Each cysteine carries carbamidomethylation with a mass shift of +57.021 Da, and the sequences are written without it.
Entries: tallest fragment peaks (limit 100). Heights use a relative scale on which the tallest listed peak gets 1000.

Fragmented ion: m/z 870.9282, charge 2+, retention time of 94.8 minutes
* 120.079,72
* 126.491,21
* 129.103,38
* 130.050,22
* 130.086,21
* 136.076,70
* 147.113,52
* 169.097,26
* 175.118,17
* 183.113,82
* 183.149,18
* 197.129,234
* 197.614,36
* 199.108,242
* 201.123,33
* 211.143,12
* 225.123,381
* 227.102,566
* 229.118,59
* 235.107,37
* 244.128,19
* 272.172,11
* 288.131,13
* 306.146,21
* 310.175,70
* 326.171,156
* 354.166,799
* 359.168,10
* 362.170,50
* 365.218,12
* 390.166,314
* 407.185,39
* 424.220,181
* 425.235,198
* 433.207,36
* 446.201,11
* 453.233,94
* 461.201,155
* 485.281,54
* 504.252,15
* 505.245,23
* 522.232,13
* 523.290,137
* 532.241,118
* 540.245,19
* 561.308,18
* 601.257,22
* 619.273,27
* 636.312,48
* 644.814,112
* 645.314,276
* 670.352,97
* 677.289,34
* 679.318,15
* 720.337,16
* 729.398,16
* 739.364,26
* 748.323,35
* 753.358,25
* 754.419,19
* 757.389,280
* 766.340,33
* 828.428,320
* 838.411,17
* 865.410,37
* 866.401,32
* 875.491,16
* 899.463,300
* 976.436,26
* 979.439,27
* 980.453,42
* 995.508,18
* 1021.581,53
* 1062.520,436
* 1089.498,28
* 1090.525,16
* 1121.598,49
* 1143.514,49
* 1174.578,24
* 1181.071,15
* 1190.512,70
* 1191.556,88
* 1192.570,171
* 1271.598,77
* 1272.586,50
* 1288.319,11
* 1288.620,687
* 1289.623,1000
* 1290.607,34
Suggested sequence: (pyro)-QLEVPEYAASFVNYK
Conf.: secure
Elemental formula: C82H117N17O25
Monoisotopic mass: 1739.8407 Da
Backbone bonds with an ion: 13 of 14
Source protein: Ankyrin repeat protein nuc-2 (SMACR_06722, A0A8S8ZSB0)
Species: Sordaria macrospora
Neutral mass: 1739.842 Da
Order not fixed by the main ion series: Q1-L2
Matched peaks: imm. F 120.079, y1-H2O 129.103, y1-NH3 130.086, imm. Y 136.076, y1 147.113, a2 197.129, internal PE-CO 199.108, internal EV-CO 201.123, b2 225.123, internal PE 227.102, internal EV 229.118, internal YA 235.107, internal YAA 306.146, y2 310.175, a3 326.171, b3 354.166, internal PEY 390.166, y3-NH3 407.185, y3 424.220, b4 453.233, internal PEYA 461.201, y4 523.290, internal PEYAA 532.241, internal PEYAAS 619.273, y11-NH3++ 636.312, y11++ 644.814, y5 670.352, b6 679.318, y6-H2O 739.364, y6 757.389, y7 828.428, y8 899.463, y9 1062.520, y10 1191.556, y11-NH3 1271.598, y11 1288.620, y11 isotope 1289.623

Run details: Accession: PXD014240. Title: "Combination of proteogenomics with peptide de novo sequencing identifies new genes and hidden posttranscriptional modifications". Derived from Sordaria macrospora. Sample details: strain: R19027 (wild type); genotype: wild type; genome: PRJNA391581; material: mycelium; time: 7 days; medium: BMM liquid medium; method: trypsin digestion, pH 8. Protein digestion was performed with trypsin.